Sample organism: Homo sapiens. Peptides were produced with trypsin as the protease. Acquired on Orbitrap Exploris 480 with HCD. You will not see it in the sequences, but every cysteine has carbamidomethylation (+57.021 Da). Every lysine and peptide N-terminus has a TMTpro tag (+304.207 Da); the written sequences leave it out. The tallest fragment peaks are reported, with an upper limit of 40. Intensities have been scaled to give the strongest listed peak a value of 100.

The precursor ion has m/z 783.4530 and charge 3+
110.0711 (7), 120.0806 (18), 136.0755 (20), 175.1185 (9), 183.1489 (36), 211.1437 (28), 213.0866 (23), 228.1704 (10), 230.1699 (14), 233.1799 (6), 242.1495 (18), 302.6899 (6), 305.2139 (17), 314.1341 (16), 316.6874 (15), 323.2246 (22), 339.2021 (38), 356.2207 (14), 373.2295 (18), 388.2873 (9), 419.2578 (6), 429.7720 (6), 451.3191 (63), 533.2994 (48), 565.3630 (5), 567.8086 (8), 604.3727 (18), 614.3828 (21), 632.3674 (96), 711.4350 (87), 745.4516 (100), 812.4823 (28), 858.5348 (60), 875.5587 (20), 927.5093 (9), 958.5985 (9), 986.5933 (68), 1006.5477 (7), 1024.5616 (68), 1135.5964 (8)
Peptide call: NNVILQPLQPDTPYK
Estimated probability: 0.99
Elemental formula: C95[13C]14H176N22[15N]4O30
Precursor error: -1.1 ppm
Intensity explained: 85%
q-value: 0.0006
Protein: Collagen alpha-1(XII) chain (COL12A1, Q99715)
Location: 2078-2092
Protein's organism: Homo sapiens
Observed mass: 2347.337 Da
Order taken from the database: P7-Q9
Assigned peaks: 745.4516 b4 | 632.3674 b3 | 711.4350 y3 | 1024.5616 y6 | 986.5933 b6 | 451.3191 y1 | 858.5348 b5 | 533.2994 b2 | 339.2021 internal-LQP | 183.1489 internal-PL-CO | 812.4823 y4 | 211.1437 internal-PL | 213.0866 internal-PD | 614.3828 y2 | 136.0755 imm. Y | 242.1495 internal-LQ | 604.3727 a3 | 305.2139 tag ion | 314.1341 internal-PDT | 356.2207 y3^2 | 958.5985 a6 | 927.5093 y5 | 567.8086 y7-H2O^2 | 1135.5964 y7-NH3 | 1006.5477 y6-H2O | 419.2578 b1